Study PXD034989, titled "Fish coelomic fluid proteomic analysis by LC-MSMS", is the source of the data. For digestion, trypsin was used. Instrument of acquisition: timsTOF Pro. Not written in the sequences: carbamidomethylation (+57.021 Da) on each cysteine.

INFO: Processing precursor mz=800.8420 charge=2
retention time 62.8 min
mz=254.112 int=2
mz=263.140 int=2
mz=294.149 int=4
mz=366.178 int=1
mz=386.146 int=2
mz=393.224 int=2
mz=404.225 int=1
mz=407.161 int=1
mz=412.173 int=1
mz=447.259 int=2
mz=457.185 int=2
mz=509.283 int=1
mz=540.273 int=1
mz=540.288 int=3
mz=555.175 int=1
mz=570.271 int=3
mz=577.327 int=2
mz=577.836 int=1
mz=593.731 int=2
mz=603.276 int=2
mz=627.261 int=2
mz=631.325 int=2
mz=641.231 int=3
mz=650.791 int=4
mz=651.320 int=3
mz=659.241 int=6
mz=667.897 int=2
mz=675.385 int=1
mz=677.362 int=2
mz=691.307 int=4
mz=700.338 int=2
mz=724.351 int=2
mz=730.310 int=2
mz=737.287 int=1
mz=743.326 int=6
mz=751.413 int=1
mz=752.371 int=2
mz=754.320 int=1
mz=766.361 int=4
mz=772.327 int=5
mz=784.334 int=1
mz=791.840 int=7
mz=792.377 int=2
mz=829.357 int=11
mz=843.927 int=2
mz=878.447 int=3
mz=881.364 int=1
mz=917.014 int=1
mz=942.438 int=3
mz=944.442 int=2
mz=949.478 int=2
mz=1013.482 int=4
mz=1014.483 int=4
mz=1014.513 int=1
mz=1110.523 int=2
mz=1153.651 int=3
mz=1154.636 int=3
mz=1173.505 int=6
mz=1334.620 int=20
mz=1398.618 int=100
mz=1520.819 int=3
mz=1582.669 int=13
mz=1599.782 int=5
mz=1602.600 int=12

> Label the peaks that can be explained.
y2 (294.15) | y4 (540.29) | y6 (829.36) | y7 (942.44) | y8 (1013.48) | y9 (1173.51) | y11 (1398.62) | y12^2 (743.33) | b6 (659.24) | b7 (772.33) | y5-H2O (651.32) | y7-CH4SO (878.45) | y8-CH4SO (949.48) | y11-CH4SO (1334.62) | y11-NH3^2 (691.31) | b6-H2O (641.23) | b7-H2O (754.32) | precursor-H2O^2 (791.84) | int. PQC (386.15) | int. PQCA (457.19) | int. PQCAI (570.27) | y8 13C (1014.48)

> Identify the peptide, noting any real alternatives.
DSPQCAICEFVM[Oxidation]K (confidence 99%)

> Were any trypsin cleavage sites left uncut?
Zero missed sites.